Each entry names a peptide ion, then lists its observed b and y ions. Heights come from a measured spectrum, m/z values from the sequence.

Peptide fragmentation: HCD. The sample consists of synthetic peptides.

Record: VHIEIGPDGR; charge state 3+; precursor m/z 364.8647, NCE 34
232.140; 10000 y2
237.135; 8071 b2
347.167; 6943 y3
350.219; 4736 b3
479.261; 3801 b4
175.119; 3469 y1
222.614; 3230 y4^2+
444.220; 2627 y4
501.242; 2216 y5
240.134; 205 b4^2+
175.613; 131 b3^2+

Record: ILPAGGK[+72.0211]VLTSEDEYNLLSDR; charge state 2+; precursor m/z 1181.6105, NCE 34
1554.728; 10000 y13
1441.644; 9609 y12
1340.596; 6582 y11
1653.797; 5908 y14
1009.495; 4531 y8
175.119; 4526 y1
1124.522; 2976 y9
377.178; 2654 y3
1253.564; 1943 y10
880.441; 1937 b16^2+
880.452; 1937 y7
717.389; 1865 y6
1967.956; 1603 y17
490.262; 1395 y4
227.175; 1335 b2
1068.526; 1326 y19^2+
808.493; 1044 b8
709.424; 817 b7
603.346; 738 y5
1853.913; 713 y15
1910.934; 569 y16
290.146; 499 y2
555.332; 469 b11^2+
324.228; 420 b3

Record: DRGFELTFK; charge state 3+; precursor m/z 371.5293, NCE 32
476.225; 10000 b4
605.268; 8716 b5
395.229; 8711 y3
508.313; 7437 y4
147.113; 7197 y1
294.181; 5508 y2
329.157; 5020 b3
272.135; 1342 b2
254.660; 988 y4^2+
718.352; 769 b6
637.356; 668 y5
303.138; 525 b5^2+
483.738; 363 b8^2+
819.400; 107 b7

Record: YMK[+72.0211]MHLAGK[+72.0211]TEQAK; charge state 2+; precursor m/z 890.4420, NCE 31
495.227; 10000 b3
904.473; 7173 y8
1154.616; 5801 y10
1017.557; 5127 y9
833.436; 4253 y7
218.150; 3994 y2
576.299; 3315 y5
1285.657; 3105 y11
876.411; 2898 b6
147.113; 2786 y1
763.327; 2671 b5
947.448; 2620 b7
743.390; 2335 y12^2+
346.208; 1692 y3
577.812; 1633 y10^2+
1204.585; 1556 b9
808.910; 1448 y13^2+
475.251; 1249 y4
295.111; 1237 b2
1562.734; 912 b12
1434.676; 869 b11
653.320; 834 b10^2+
1633.771; 703 b13
717.841; 693 b11^2+
776.415; 663 y6
817.389; 605 b13^2+
626.268; 564 b4
643.332; 502 y11^2+
1004.469; 500 b8
452.740; 457 y8^2+
1485.773; 433 y12
1305.633; 307 b10
781.871; 249 b12^2+
602.796; 93 b9^2+